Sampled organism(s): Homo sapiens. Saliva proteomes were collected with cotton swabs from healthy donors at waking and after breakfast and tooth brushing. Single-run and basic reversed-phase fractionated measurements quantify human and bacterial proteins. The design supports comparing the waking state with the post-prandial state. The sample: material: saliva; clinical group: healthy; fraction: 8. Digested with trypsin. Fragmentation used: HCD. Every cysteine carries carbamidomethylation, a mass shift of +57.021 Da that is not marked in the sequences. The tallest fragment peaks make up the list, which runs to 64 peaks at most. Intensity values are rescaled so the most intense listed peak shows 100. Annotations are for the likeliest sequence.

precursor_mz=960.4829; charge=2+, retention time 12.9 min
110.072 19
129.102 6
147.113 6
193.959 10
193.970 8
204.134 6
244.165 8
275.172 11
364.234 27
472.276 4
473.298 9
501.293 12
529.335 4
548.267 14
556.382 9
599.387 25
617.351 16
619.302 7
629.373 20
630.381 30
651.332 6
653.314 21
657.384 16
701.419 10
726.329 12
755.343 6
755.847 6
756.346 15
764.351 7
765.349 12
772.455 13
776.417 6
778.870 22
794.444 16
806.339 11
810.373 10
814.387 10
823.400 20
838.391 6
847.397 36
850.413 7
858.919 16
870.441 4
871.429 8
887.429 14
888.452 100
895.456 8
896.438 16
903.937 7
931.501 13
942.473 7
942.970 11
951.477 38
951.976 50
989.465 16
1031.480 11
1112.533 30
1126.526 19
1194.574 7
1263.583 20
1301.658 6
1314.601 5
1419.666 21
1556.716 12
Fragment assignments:
147.113  y1
204.134  y2
275.172  y3
548.267  y6
619.302  y7
989.465  y11
1126.526  y12
1263.583  y13
1419.666  y15
778.870  y16 2+
847.397  y17 2+
903.937  y18 2+
364.234  b3
501.293  b4
657.384  b6
794.444  b7
931.501  b8
1301.658  b12
651.332  b12 2+
823.400  b16 2+
858.919  b17 2+
887.429  b18 2+
129.102  y1-H2O
838.391  y17-H2O 2+
850.413  b17-NH3 2+
473.298  a4
951.477  p-H2O 2+
951.976  p-NH3 2+
110.072  immonium H
Rank 1: LIHHGVHHGANQAGSEAGK
Confidence: confident, 99%
Alternatives: none found
Elemental formula: C81H126N30O25
Calculated monoisotopic mass: 1918.9510 Da
Mass error: +0.1 ppm
Share of listed intensity explained: 49%
Protein match: Suprabasin (SBSN, Q6UWP8)
Protein positions: 133-151
Species: Homo sapiens